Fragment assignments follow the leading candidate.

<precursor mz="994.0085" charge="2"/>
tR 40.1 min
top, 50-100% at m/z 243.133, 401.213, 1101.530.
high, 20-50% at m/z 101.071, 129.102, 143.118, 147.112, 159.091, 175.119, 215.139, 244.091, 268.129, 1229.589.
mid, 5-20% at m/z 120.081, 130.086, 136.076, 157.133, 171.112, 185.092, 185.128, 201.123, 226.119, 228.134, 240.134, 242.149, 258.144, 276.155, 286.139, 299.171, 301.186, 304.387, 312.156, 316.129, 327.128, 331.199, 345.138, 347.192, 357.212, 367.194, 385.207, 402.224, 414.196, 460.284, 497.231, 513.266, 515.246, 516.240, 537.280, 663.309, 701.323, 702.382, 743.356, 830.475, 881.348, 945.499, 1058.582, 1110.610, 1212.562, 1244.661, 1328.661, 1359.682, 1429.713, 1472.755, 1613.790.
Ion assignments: Imm-Q at 101.071, y(1)-18 at 129.102, y(1)-17 at 130.086, a(2) at 143.118, y(1) at 147.112, Imm-W at 159.091, b(2) at 171.112, y(2)-18 at 258.144, y(2) at 276.155, b(3) at 299.171, internal-QDT-18 at 327.128, internal-QDT at 345.138, y(3) at 347.192, internal-LDK at 357.212, b(4) at 414.196, b(5)-18 at 497.231, b(5) at 515.246, y(6) at 702.382, b(7) at 743.356, y(7) at 830.475, y(8) at 945.499, y(9) at 1058.582, y(10) at 1244.661, y(11) at 1359.682
ID: AVQDTLDWLDKNQLAEK [99%]
Molecular formula: C87H139N23O30
Theoretical neutral mass: 1986.0058 Da
Error: -1.7 ppm
Matched intensity: 34%
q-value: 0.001
From protein: Heat shock protein 70 (PCOR1329_LOCUS22529, A0ABN9RQZ7)
Residues: 575-591

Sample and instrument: The material is from Prorocentrum donghaiense. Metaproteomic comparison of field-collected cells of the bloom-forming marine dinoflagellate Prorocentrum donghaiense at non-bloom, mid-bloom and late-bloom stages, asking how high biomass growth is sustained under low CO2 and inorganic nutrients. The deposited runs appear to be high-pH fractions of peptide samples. Conditions of this sample: material: cells (field phytoplankton); setting: coastal sea, dinoflagellate bloom area; extract: tryptic peptides, high-pH reversed-phase fraction. The digestion used trypsin. MS instrument: Q Exactive HF | fragmentation: HCD.